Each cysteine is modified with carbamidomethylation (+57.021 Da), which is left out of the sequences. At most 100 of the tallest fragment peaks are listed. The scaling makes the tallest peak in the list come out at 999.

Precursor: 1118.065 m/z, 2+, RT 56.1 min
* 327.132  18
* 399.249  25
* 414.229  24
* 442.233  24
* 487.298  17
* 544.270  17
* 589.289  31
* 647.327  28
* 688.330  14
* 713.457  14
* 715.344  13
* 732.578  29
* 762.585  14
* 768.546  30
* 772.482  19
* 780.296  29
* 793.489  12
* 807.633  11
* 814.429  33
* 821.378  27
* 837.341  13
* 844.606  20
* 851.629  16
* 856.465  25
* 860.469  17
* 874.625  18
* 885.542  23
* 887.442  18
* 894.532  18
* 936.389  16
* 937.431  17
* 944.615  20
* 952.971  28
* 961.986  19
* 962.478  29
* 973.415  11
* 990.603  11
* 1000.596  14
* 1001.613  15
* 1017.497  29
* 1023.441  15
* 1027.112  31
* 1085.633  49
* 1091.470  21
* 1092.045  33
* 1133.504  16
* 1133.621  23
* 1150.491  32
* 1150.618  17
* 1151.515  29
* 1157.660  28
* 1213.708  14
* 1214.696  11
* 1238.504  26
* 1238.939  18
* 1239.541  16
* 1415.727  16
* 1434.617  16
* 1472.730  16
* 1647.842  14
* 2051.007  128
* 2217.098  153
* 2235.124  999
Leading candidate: AIEQFGSSDSGASLGDILGAALR 90%
PTMs: none | Theoretical neutral mass: 2234.1179 Da | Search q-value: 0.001 | Protein match: 30S ribosomal protein S1 (CCNA_03702, A0A0H3CCW5) | Position in protein: 541-563 | Taxon: Caulobacter vibrioides | Neutral mass: 2234.115 Da | Order not shown by the fragments: A1-I2, E3-Q4, G6-S8, D9-S10, G11-A12, S13-D16, G19-R23
Fragment ions: 442.233 = b4, 487.298 = y5, 589.289 = b5, 713.457 = y7, 715.344 = b7-H2O, 952.971 = y20-NH3^2+, 1017.497 = y21-NH3^2+, 1085.633 = y11, 1150.491 = b12, 1213.708 = y13, 1415.727 = y15, 2051.007 = y21, 2235.124 = parent

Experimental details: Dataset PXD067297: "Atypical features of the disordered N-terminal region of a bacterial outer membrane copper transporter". The sample was obtained from Caulobacter vibrioides NA1000. Sample details: strain: NA1000; medium: PYE. Protein digestion was performed with trypsin. Recorded on timsTOF Pro.